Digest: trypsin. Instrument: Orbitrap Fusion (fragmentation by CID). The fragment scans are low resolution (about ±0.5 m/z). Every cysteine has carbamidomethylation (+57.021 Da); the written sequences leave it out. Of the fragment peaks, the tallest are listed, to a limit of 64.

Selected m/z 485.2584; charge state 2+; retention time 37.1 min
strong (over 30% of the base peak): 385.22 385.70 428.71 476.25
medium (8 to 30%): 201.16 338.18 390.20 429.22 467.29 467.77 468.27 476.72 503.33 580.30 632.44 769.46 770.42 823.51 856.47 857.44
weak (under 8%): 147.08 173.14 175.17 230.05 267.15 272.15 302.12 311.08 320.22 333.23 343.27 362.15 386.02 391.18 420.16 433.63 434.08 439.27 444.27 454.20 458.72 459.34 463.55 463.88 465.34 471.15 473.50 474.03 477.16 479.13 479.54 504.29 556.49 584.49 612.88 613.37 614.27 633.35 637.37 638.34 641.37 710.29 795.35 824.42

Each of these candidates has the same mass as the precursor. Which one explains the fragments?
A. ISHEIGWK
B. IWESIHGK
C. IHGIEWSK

ISHEIGWK, option A. The number of matched b and y ions is 15 for A, 6 for B and 5 for C.

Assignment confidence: 99%
Fragment matches: 147.08 y1, 173.14 a2, 201.16 b2, 320.22 b3-H2O, 333.23 y2, 338.18 b3, 385.22 y6²⁺, 390.20 y3, 391.18 y3+i, 428.71 y7²⁺, 467.29 b4, 476.25 precursor-H2O²⁺, 503.33 y4, 504.29 y4+i, 580.30 b5, 632.44 y5, 633.35 y5+i, 637.37 b6, 638.34 b6+i, 769.46 y6, 823.51 b7, 824.42 b7+i, 856.47 y7